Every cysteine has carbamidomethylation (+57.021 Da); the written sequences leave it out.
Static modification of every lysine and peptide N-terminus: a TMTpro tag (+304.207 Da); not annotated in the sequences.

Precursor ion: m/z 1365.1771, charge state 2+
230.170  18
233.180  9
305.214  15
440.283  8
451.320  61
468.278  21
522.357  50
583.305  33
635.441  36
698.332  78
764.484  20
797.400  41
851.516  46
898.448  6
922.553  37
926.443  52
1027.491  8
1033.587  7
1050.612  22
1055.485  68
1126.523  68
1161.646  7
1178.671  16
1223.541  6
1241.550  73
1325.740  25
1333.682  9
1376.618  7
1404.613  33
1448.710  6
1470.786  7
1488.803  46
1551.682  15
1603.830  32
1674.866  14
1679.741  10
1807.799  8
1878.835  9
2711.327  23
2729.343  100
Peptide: YDDVEEAN(+0.98)YFQQASELAK (prob. 99%)
Theoretical neutral mass: 2728.3365 Da
Matched intensity: 94%
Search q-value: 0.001
Protein: NADH-ubiquinone oxidoreductase 75 kDa subunit, mitochondrial (Ndufs1, Q66HF1)
Residues: 656-673
Observed mass: 2728.340 Da
Order not fixed by the main ion series: none
Annotation:
| m/z | ion |
|---|---|
| 305.214 | whole tag |
| 440.283 | a(1) |
| 451.320 | y(1) |
| 468.278 | b(1) |
| 522.357 | y(2) |
| 583.305 | b(2) |
| 635.441 | y(3) |
| 698.332 | b(3) |
| 764.484 | y(4) |
| 797.400 | b(4) |
| 851.516 | y(5) |
| 898.448 | a(5) |
| 922.553 | y(6) |
| 926.443 | b(5) |
| 1027.491 | a(6) |
| 1033.587 | y(7)-NH3 |
| 1050.612 | y(7) |
| 1055.485 | b(6) |
| 1126.523 | b(7) |
| 1161.646 | y(8)-NH3 |
| 1178.671 | y(8) |
| 1223.541 | b(8)-H2O |
| 1241.550 | b(8) |
| 1325.740 | y(9) |
| 1376.618 | a(9) |
| 1404.613 | b(9) |
| 1470.786 | y(10)-H2O |
| 1488.803 | y(10) |
| 1551.682 | b(10) |
| 1603.830 | y(11) |
| 1674.866 | y(12) |
| 1679.741 | b(11) |
| 1807.799 | b(12) |
| 1878.835 | b(13) |
| 2729.343 | p |

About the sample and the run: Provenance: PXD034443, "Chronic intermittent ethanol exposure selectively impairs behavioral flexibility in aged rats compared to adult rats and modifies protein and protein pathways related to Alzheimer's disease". The sample was taken from Rattus norvegicus. Conditions of this sample: material: hippocampus; time: young adult (8 weeks old at start); tmt mix: ethanol gavage and water gavage rats; fraction: 13. The proteins had been digested by trypsin. Instrument used: Q Exactive HF.